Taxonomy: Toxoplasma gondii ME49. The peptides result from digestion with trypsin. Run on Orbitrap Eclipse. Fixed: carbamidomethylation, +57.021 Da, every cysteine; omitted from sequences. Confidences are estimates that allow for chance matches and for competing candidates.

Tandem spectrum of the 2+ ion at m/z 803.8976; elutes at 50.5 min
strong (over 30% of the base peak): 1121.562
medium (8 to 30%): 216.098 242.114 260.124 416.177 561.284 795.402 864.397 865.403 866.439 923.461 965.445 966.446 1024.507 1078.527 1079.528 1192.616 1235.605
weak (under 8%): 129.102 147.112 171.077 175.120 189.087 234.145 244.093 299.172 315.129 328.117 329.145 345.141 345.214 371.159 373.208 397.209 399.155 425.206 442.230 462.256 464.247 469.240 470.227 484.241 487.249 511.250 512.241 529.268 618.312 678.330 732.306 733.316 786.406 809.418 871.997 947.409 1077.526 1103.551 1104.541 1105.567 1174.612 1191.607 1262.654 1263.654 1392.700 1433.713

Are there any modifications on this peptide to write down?
None.

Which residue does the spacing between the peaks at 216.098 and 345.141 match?
The spacing of 129.043 matches glutamate (E), whose residue mass is 129.043.

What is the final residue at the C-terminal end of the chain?
It is lysine (K).

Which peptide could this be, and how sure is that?
TNEALLTGESEDISK
Estimated confidence: 0.99

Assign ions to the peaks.
147.112 is y1; 234.145 is y2; 462.256 is y4; 678.330 is y6; 864.397 is y8; 965.445 is y9; 1078.527 is y10; 1191.607 is y11; 1262.654 is y12; 216.098 is b2; 345.141 is b3; 416.177 is b4; 529.268 is b5; 129.102 is y1-H2O; 328.117 is b3-NH3; 399.155 is b4-NH3; 511.250 is b5-H2O; 512.241 is b5-NH3